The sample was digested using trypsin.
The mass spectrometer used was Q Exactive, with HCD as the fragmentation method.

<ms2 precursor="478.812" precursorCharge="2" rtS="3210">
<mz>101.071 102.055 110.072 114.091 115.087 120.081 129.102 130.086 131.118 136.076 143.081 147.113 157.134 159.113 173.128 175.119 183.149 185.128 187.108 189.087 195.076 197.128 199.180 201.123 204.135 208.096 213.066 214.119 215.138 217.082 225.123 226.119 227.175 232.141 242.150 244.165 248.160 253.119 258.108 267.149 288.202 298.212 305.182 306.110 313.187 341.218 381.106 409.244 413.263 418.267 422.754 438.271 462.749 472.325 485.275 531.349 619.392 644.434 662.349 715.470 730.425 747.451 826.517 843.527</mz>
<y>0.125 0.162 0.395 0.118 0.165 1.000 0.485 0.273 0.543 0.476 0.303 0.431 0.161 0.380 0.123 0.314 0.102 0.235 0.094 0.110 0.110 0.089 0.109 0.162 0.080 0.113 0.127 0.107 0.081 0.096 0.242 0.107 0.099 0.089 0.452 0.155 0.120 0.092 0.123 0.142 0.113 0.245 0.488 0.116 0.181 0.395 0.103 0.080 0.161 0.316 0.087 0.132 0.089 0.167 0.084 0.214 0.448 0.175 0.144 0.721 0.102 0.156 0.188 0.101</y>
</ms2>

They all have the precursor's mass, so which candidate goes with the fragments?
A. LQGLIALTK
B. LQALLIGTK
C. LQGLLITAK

Choice B (LQALLIGTK). Matches (b and y ions) = 5 for A, 10 for B and 4 for C.

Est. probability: 99%
Assignments: y(1) (147.11) | y(2) (248.16) | y(3) (305.18) | y(4) (418.27) | y(5) (531.35) | y(6) (644.43) | y(7) (715.47) | y(8) (843.53) | b(2) (242.15) | b(3) (313.19) | y(1)-H2O (129.10) | y(1)-NH3 (130.09) | y(4)-NH3++ (201.12) | y(8)-H2O++ (413.26) | b(2)-NH3 (225.12) | b(4)-NH3 (409.24) | int(ALL) (298.21) | immonium Q (101.07)